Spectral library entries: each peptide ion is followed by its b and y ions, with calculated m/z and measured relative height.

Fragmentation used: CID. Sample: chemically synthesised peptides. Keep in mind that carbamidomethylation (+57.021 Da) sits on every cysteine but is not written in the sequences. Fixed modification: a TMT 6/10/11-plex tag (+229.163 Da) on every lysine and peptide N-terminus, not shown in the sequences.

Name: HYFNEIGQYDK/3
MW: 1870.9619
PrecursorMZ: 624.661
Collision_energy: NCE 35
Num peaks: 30
246.155 13 y2++
327.687 3 y3++
339.184 2 b3++
367.229 3 b1
376.276 30 y1
391.716 6 y4++
396.206 12 b4++
420.227 6 y5++
460.727 80 b5++
476.769 12 y6++
491.303 86 y2
517.269 88 b6++
530.292 4 b2
541.290 2 y7++
545.780 25 b7++
598.311 3 y8++
609.809 86 b8++
654.366 90 y3
677.361 32 b3
691.341 100 b9++
748.854 34 b10++
753.377 1 y10++
782.425 14 y4
791.404 6 b4
839.446 72 y5
920.446 20 b5
952.530 5 y6
1033.530 18 b6
1090.552 13 b7
1218.610 2 b8

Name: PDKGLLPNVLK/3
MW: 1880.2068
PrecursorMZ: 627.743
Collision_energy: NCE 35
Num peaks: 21
376.276 18 y1
400.266 17 y5++
428.768 6 b4++
442.250 18 b2
456.808 3 y6++
485.310 63 b5++
489.360 27 y2
541.860 100 y8++
588.428 11 y3
590.379 6 b7++
647.400 17 b8++
696.934 23 b9++
702.471 7 y4
720.489 33 y9++
753.476 6 b10++
778.003 1 y10++
799.508 72 b3
856.529 1 b4
912.608 7 y6
969.613 6 b5
1082.697 16 b6

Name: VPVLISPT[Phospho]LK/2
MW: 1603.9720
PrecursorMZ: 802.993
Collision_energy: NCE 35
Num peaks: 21
329.239 100 b1
376.276 61 y1
426.291 22 b2
427.733 7 y5++
484.275 1 y6++
489.360 99 y2
525.360 20 b3
590.351 15 y8++
638.444 47 b4
670.374 26 y3
751.528 75 b5
767.427 27 y4
838.560 56 b6
854.459 34 y5
935.613 8 b7
967.543 16 y6
1080.627 11 y7
1116.627 10 b8
1179.695 68 y8
1229.711 12 b9
1276.748 89 y9

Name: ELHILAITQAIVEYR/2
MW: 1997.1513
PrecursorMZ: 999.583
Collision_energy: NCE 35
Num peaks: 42
338.182 15 y2
359.213 30 b1
439.740 1 y7++
467.225 3 y3
472.297 40 b2
510.326 2 b7++
546.806 1 y9++
560.850 2 b8++
566.293 8 y4
582.325 9 y10++
609.356 85 b3
624.879 5 b9++
638.867 1 y11++
660.398 25 b10++
679.377 8 y5
695.409 6 y12++
716.940 4 b11++
722.440 68 b4
750.414 12 y6
763.938 2 y13++
766.474 4 b12++
820.480 3 y14++
830.995 3 b13++
835.524 54 b5
878.473 15 y7
906.561 46 b6
912.527 5 b14++
979.521 40 y8
1019.645 23 b7
1092.605 41 y9
1120.693 5 b8
1163.642 65 y10
1248.751 6 b9
1276.726 100 y11
1319.788 9 b10
1389.810 39 y12
1432.873 9 b11
1526.869 32 y13
1531.941 6 b12
1639.953 13 y14
1660.984 8 b13
1824.047 3 b14

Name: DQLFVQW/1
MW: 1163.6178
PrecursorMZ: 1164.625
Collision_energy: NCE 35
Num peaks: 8
345.197 19 b1
473.256 13 b2
586.340 20 b3
692.377 1 y5
733.408 79 b4
820.435 8 y6
832.477 78 b5
960.535 100 b6

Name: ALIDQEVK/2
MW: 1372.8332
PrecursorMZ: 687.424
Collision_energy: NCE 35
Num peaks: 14
301.207 22 b1
376.276 27 y1
414.291 33 b2
475.344 31 y2
527.375 28 b3
604.387 11 y3
642.402 100 b4
732.445 75 y4
770.461 10 b5
847.472 36 y5
899.504 31 b6
960.556 21 y6
998.572 17 b7
1073.640 19 y7

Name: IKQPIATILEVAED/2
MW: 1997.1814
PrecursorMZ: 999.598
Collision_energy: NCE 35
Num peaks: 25
343.254 4 b1
433.193 1 y4
562.235 3 y5
605.900 29 b7++
662.442 30 b8++
675.320 3 y6
700.512 7 b2
718.984 48 b9++
783.505 100 b10++
788.404 2 y7
828.571 22 b3
833.039 100 b11++
868.558 70 b12++
925.624 12 b4
933.079 93 b13++
960.488 14 y9
1038.708 8 b5
1109.745 7 b6
1170.625 5 y11
1210.792 6 b7
1298.684 3 y12
1323.876 7 b8
1436.960 2 b9
1566.003 2 b10
1655.942 1 y13

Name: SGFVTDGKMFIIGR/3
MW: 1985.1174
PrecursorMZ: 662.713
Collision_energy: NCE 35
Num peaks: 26
229.658 6 y4++
317.202 1 b1
345.224 2 y3
374.224 1 b2
458.309 1 y4
521.292 4 b3
547.341 1 y7++
575.852 100 y8++
605.377 2 y5
620.361 5 b4
625.861 7 b8++
633.366 2 y9++
683.889 2 y10++
691.381 8 b9++
721.408 1 b5
733.424 3 y11++
736.417 1 y6
764.915 16 b10++
806.958 2 y12++
821.457 14 b11++
835.469 2 y13++
836.435 39 b6
877.999 6 b12++
893.457 1 b7
906.510 5 b13++
1150.697 4 y8